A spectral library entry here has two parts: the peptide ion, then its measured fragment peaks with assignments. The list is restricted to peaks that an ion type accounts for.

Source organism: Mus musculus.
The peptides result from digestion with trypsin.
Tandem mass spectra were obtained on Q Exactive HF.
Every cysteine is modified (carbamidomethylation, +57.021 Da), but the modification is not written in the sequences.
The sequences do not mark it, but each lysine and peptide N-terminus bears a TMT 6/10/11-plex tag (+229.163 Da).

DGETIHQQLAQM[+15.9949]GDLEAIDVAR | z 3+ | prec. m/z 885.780
(101.071 13) immonium Q
(102.056 4) immonium E
(110.072 100) immonium H
(112.088 4) immonium R-NH3
(158.093 7) y(1)-NH3
(175.119 31) y(1)
(200.104 3) internal-AQ
(229.130 6) y(2)-NH3
(230.170 49) tag ion
(246.156 7) y(2)
(257.125 6) internal-QQ
(266.125 14) internal-HQ
(300.156 3) internal-AID
(345.198 11) b(1)
(345.225 46) y(3)
(370.208 3) internal-QQL
(394.184 5) internal-HQQ
(441.730 36) b(6)++
(460.251 8) y(4)
(503.266 5) a(3)
(505.760 46) b(7)++
(531.262 23) b(3)
(560.783 4) b(8)-H2O++
(561.276 10) b(8)-NH3++
(569.789 43) b(8)++
(573.336 4) y(5)
(604.316 13) a(4)
(614.299 12) b(4)-H2O
(617.821 3) b(9)-NH3++
(626.331 11) b(9)++
(632.310 64) b(4)
(644.375 18) y(6)
(653.335 3) b(10)-NH3++
(661.849 6) b(10)++
(717.400 29) a(5)
(727.384 14) b(5)-H2O
(745.394 87) b(5)
(773.416 8) y(7)
(854.457 12) a(6)
(882.453 26) b(6)
(1001.529 5) y(9)
(1010.513 7) b(7)
(1058.550 20) y(10)
(1138.567 3) b(8)
(1141.586 16) y(11)-CH4SO
(1269.645 7) y(12)-CH4SO
(1340.682 18) y(13)-CH4SO
(1453.764 8) y(14)-CH4SO
Reliability: secure